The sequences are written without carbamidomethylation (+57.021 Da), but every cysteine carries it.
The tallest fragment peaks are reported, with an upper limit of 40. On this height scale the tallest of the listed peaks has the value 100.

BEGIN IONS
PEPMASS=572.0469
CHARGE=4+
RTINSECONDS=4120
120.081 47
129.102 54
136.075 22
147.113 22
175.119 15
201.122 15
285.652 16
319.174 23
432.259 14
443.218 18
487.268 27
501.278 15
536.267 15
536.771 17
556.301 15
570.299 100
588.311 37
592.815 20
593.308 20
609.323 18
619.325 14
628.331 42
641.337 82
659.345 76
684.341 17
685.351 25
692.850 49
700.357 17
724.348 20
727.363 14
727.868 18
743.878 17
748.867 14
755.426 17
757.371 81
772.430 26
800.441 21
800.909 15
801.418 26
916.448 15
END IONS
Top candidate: KQADLEKEELAEELASS[Dehydrated]LSGR
Assignment confidence: 0.85
Other contenders: KQADLEKEELAEELAS[Dehydrated]SLSGR [0.05]
Explained intensity: 73%
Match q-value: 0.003
From protein: Myosin-11 (Fragments) (Myh11, Q63862)
Organism: Rattus norvegicus
Measured neutral mass: 2284.158 Da
Residues the ladder does not order: K1-D4, K7-E9, S19-G20
Fragment matches (best match): y1 at 175.12, y3 at 319.17, y4 at 432.26, y5 at 501.28, y6 at 588.31, y7 at 659.35, y8 at 772.43, y15^2+ at 800.91, b4 at 443.22, b5 at 556.30, b6 at 685.35, b9^2+ at 536.27, b10^2+ at 592.82, b11^2+ at 628.33, b12^2+ at 692.85, b13^2+ at 757.37, y6-H2O at 570.30, y6-H2O^2+ at 285.65, y7-H2O at 641.34, y14-H2O^2+ at 727.87, b2-H2O^2+ at 120.08, b11-H2O^2+ at 619.33, b12-NH3^2+ at 684.34, b13-NH3^2+ at 748.87, int(LS) at 201.12, b9^2+ isotope at 536.77

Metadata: The sample was sourced from Rattus norvegicus. Sample conditions: material: decellularized polycaprolactone fiber reinforced biotube. The proteins underwent trypsin digestion. Setup: Orbitrap Fusion, HCD.